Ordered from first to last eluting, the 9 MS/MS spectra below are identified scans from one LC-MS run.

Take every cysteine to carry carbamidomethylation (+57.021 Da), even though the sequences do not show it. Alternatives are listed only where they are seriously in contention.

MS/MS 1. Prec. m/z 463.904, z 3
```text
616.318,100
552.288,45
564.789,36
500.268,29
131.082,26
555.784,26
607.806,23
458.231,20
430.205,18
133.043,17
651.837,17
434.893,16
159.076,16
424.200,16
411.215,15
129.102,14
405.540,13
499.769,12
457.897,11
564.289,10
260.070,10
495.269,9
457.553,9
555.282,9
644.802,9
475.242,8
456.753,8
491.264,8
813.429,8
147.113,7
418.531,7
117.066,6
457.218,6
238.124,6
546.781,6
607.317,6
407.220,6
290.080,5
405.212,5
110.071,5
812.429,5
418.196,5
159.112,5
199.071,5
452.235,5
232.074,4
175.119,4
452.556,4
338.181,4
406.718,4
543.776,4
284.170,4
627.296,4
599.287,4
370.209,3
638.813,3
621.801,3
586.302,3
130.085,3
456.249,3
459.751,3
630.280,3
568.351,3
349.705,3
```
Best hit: SAQNARSSLHYR, secure, 99%
Identified fragments:
ion	m/z
y1	175.119
y2	338.181
y3	475.242
y3^2	238.124
y7^2	459.751
y8^2	495.269
y9^2	552.288
y10^2	616.318
y10^3	411.215
y11^2	651.837
y11^3	434.893
b2	159.076
b9^2	458.231
y9-17^2	543.776
y10-18^2	607.317
y10-17^2	607.806
b11-18^2	599.287
a2	131.082
precursor-18^3	457.897
immonium H	110.071

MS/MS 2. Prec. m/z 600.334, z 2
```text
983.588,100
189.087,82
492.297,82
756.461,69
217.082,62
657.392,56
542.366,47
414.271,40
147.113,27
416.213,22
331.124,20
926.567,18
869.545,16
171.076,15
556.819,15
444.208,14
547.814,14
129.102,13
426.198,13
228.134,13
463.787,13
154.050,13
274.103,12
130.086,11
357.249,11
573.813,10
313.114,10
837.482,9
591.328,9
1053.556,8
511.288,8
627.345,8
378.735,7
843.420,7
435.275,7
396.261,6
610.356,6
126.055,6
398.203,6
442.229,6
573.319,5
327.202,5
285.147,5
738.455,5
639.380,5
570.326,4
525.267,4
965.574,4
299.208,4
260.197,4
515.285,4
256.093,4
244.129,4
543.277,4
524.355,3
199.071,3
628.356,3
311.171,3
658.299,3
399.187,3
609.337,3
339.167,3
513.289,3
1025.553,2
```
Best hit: SEGGLVDKGPLK, secure, 99%
Identified fragments:
ion	m/z
y1	147.113
y2	260.197
y3	357.249
y4	414.271
y5	542.366
y6	657.392
y7	756.461
y7^2	378.735
y8	869.545
y8^2	435.275
y9	926.567
y9^2	463.787
y10	983.588
y10^2	492.297
y11^2	556.819
b2	217.082
b3	274.103
b4	331.124
b5	444.208
b6	543.277
b7	658.299
b9	843.420
b11	1053.556
y1-18	129.102
y1-17	130.086
y4-18	396.261
y6-18	639.380
y7-18	738.455
y10-18	965.574
y11-18^2	547.814
b2-18	199.071
b3-18	256.093
b4-18	313.114
b5-18	426.198
b6-18	525.267
a2	189.087
a5	416.213
a6	515.285
precursor-18^2	591.328
GGL internal	228.134
DK internal	244.129
GGLV internal	327.202
DKGP internal	398.203

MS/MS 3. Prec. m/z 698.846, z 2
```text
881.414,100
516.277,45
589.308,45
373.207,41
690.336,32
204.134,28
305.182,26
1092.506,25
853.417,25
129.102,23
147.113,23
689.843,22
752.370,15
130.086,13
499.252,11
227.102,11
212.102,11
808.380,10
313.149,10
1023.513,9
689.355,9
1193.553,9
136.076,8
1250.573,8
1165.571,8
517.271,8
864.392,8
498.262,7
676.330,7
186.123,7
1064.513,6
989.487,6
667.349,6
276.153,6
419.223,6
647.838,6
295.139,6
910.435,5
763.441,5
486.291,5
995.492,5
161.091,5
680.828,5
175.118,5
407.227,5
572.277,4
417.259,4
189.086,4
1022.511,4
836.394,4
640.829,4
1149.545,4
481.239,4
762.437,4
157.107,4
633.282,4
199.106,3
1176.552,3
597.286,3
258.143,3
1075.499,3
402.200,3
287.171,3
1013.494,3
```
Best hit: RFIGDYEPNTGK, secure, 99%
Identified fragments:
ion	m/z
y1	147.113
y2	204.134
y3	305.182
y4	419.223
y5	516.277
y7	808.380
b3	417.259
b5	589.308
b6	752.370
b7	881.414
b9	1092.506
b10	1193.553
b10^2	597.286
b11	1250.573
y1-18	129.102
y1-17	130.086
y2-18	186.123
y3-18	287.171
y4-17	402.200
y5-18	498.262
y5-17	499.252
b5-17	572.277
b7-17	864.392
a7	853.417
a9	1064.513
precursor-18^2	689.843
precursor-17^2	690.336
EP-28 internal	199.106
PN internal	212.102
EP internal	227.102
PNT-18 internal	295.139
PNT internal	313.149
immonium Y	136.076
Apparently also in the isolation window: TSDNSKYLLPEK (2+), giving b2 189.086, y2 276.153, y3 373.207, y4 486.291, b6 633.282, y6 762.437, b9 1022.511

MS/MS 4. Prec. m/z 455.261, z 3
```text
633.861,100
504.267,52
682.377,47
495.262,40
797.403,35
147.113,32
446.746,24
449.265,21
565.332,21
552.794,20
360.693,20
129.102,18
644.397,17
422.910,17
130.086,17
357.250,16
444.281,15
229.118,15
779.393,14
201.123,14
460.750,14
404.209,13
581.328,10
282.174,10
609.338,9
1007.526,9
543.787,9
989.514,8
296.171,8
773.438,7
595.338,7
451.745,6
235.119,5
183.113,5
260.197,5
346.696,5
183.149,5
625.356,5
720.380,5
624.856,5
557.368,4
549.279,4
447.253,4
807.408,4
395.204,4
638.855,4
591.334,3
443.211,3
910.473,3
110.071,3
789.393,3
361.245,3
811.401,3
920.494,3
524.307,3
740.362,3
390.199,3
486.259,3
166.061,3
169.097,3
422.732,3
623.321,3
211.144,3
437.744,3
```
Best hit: PHRSLESLSPLK, secure, 99%
Identified fragments:
ion	m/z
y1	147.113
y2	260.197
y3	357.250
y4	444.281
y5	557.368
y6	644.397
y7	773.438
y10^2	565.332
y11^2	633.861
y11^3	422.910
b2	235.119
b5	591.334
b5^2	296.171
b6	720.380
b6^2	360.693
b7	807.408
b7^2	404.209
b8	920.494
b8^2	460.750
b9	1007.526
b9^2	504.267
b10^2	552.794
b11^2	609.338
y1-18	129.102
y1-17	130.086
y11-18^2	624.856
b7-18	789.393
b7-18^2	395.204
b8-18^2	451.745
b9-18	989.514
b9-18^2	495.262
b10-18^2	543.787
SL-18 internal	183.113
PL-28 internal	183.149
SL internal	201.123
PL internal	211.144
immonium H	110.071
y11-18^2 isotope	625.356

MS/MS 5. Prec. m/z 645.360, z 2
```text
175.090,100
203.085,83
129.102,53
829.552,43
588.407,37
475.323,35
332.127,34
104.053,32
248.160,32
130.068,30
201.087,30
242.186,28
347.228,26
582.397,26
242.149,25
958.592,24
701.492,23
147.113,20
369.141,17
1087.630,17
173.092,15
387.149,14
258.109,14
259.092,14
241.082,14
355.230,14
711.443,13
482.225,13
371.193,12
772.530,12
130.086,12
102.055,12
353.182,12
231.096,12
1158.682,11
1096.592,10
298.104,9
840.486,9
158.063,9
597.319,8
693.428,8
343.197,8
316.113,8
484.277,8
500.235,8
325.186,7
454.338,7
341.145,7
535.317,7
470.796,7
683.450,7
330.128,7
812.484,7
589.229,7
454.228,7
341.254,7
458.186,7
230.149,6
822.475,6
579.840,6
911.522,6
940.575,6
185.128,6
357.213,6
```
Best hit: MAEEGAILKVTK, secure, 99%
Identified fragments:
ion	m/z
y1	147.113
y2	248.160
y3	347.228
y4	475.323
y5	588.407
y6	701.492
y7	772.530
y8	829.552
y9	958.592
y10	1087.630
y11	1158.682
y11^2	579.840
b2	203.085
b3	332.127
b6	589.229
y1-18	129.102
y1-17	130.086
y2-18	230.149
y9-18	940.575
y9-18^2	470.796
y10-18^2	535.317
a2	175.090
AE-28 internal	173.092
AI internal	185.128
AE internal	201.087
EE-28 internal	231.096
EE-18 internal	241.082
GAI internal	242.149
LK internal	242.186
EGA internal	258.109
EE internal	259.092
EEG-18 internal	298.104
EEG internal	316.113
AEE internal	330.128
LKV internal	341.254
EGAI internal	371.193
AEEG internal	387.149
ILKV internal	454.338
immonium E	102.055
immonium M	104.053

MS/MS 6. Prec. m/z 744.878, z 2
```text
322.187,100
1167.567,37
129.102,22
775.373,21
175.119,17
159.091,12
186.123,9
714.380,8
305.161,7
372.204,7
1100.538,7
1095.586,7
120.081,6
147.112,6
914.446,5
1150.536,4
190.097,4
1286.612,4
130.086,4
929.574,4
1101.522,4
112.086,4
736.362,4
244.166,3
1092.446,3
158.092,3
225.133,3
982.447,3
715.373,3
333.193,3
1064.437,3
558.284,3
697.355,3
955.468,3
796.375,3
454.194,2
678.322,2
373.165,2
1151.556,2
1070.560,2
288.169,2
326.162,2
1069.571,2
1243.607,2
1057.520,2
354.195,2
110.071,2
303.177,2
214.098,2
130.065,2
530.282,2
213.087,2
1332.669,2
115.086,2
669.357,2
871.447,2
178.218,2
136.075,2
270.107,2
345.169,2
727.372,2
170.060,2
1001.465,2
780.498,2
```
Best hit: GKWWRPSGPDFR, secure, 99%
Identified fragments:
ion	m/z
y1	175.119
y2	322.187
y6	678.322
y7	775.373
b2	186.123
b3	372.204
b4	558.284
b5	714.380
b10	1167.567
y1-17	158.092
y2-17	305.161
y8-17	914.446
y10-17	1286.612
b3-18	354.195
b5-17	697.355
b10-17	1150.536
precursor-17^2	736.362
PD internal	213.087
GPD internal	270.107
WW-28 internal	345.169
WW internal	373.165
PSGPD internal	454.194
immonium R-17	112.086
immonium F	120.081
immonium W	159.091

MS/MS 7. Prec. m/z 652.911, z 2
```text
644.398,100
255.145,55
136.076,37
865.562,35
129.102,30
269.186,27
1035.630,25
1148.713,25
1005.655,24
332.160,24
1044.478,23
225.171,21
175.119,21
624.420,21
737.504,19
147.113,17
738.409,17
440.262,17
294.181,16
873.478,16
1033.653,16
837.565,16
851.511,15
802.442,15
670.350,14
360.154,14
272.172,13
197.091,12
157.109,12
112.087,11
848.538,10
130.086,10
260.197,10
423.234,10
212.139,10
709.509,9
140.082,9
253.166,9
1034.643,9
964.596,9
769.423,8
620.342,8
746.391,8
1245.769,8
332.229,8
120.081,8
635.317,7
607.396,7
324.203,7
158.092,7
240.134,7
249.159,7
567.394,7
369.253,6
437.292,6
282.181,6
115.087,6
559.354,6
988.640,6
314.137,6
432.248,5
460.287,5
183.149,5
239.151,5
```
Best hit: RLALLGLQPAPR, secure, 99%
Identified fragments:
ion	m/z
y1	175.119
y2	272.172
y4	440.262
y8	851.511
y9	964.596
y10	1035.630
y11	1148.713
b5	567.394
b6	624.420
b7	737.504
b7^2	369.253
b8	865.562
b10	1033.653
y1-18	157.109
y1-17	158.092
y2-17	255.145
y4-17	423.234
b2-17	253.166
b3-17	324.203
b4-17	437.292
b6-17	607.396
b8-17	848.538
a7	709.509
a8	837.565
a10	1005.655
precursor-17^2	644.398
immonium R-17	112.087

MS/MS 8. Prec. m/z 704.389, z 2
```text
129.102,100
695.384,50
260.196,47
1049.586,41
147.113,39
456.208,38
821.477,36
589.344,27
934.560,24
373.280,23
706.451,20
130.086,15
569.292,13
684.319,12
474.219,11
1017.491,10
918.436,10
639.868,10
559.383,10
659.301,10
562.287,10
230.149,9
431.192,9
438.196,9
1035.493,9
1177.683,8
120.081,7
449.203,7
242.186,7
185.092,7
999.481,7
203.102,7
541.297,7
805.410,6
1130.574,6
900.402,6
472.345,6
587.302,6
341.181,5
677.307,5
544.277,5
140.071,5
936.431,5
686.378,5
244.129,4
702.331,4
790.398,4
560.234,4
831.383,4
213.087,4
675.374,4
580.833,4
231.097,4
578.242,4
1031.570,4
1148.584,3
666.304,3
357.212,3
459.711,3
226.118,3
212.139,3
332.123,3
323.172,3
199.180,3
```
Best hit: ETKDIDFSVILK, secure, 99%
Identified fragments:
ion	m/z
y1	147.113
y2	260.196
y3	373.280
y4	472.345
y5	559.383
y6	706.451
y7	821.477
y8	934.560
y9	1049.586
y10	1177.683
y10^2	589.344
y11^2	639.868
b2	231.097
b4	474.219
b5	587.302
b6	702.331
b8	936.431
b9	1035.493
b10	1148.584
y1-18	129.102
y1-17	130.086
y2-18	242.186
y9-18	1031.570
y10-17^2	580.833
b2-18	213.087
b3-18	341.181
b4-18	456.208
b5-18	569.292
b6-18	684.319
b7-18	831.383
b8-18^2	459.711
b9-18	1017.491
b10-18	1130.574
a2	203.102
precursor-18^2	695.384
TK-18 internal	212.139
TK internal	230.149
KD internal	244.129
KDI internal	357.212
DFSV internal	449.203
immonium F	120.081

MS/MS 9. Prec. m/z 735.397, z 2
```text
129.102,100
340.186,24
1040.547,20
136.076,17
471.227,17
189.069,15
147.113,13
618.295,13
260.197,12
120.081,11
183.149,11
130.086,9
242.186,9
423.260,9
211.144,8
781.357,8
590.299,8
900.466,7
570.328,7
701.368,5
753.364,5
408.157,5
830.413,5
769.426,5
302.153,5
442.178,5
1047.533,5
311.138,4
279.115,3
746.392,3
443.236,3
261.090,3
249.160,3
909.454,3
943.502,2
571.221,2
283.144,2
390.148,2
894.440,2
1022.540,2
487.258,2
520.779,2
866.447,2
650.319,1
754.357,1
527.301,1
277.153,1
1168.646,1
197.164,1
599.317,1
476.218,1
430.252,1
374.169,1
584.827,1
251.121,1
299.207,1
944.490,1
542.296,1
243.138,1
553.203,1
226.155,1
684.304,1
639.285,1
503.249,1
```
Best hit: MGLKPIEMFYLK, secure, 99%
Identified fragments:
ion	m/z
y1	147.113
y2	260.197
y3	423.260
y4	570.328
y5	701.368
y6	830.413
y7	943.502
y8	1040.547
y8^2	520.779
y9	1168.646
y9^2	584.827
b2	189.069
b3	302.153
b4	430.252
b5	527.301
b7	769.426
b8	900.466
b9	1047.533
y1-18	129.102
y1-17	130.086
y2-18	242.186
y8-18	1022.540
GLK internal	299.207
PIE internal	340.186
EMF-18 internal	390.148
EMF internal	408.157
MFY internal	442.178
PIEM internal	471.227
EMFY internal	571.221
PIEMF internal	618.295
PIEMFY internal	781.357
immonium F	120.081
immonium Y	136.076

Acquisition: Sample details: run type: standard. The fragments were produced by HCD. Sample: chemically synthesised peptides.